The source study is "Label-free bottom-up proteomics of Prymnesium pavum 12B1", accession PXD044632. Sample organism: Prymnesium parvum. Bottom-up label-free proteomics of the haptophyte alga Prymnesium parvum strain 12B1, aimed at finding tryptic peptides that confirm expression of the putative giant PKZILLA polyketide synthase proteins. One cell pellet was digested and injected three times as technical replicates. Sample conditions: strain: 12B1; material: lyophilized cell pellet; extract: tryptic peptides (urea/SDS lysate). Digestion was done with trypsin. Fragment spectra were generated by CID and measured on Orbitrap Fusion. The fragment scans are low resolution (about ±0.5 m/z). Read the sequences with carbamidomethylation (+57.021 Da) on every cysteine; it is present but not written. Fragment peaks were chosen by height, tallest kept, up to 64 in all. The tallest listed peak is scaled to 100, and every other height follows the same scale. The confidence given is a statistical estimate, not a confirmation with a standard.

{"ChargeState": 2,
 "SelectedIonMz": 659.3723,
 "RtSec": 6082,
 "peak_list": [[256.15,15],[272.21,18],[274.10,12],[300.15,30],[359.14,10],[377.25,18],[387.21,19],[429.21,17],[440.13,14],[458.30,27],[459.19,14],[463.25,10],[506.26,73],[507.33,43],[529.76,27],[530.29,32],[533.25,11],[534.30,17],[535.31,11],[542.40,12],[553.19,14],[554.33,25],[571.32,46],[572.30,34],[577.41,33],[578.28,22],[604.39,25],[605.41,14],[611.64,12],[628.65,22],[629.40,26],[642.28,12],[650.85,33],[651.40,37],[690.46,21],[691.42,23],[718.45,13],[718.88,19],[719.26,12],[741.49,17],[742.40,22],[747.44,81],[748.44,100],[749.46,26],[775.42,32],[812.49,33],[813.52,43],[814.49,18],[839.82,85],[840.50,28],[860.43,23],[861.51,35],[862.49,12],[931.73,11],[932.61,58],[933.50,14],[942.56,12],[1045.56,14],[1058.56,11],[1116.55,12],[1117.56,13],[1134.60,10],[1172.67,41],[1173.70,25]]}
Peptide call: TTAIALGIAEMVK [0.99]
Mods: none
Molecular formula: C58H104N14O18S
Calculated monoisotopic mass: 1316.7374 Da
Matched intensity: 28%
Source protein: Uncharacterized protein (AB1Y20_008381, A0AB34IT27)
Protein positions: 216-228
Species: Prymnesium parvum
Fragment assignments: 747.44 is y7 | 506.26 is y4 | 571.32 is b6 | 812.49 is b9 | 577.41 is y5 | 650.85 is precursor-H2O(2+) | 458.30 is b5 | 860.43 is y8 | 690.46 is y6 | 387.21 is b4 | 377.25 is y3 | 741.49 is b8 | 256.15 is b3-H2O | 274.10 is b3 | 359.14 is y3-H2O or a4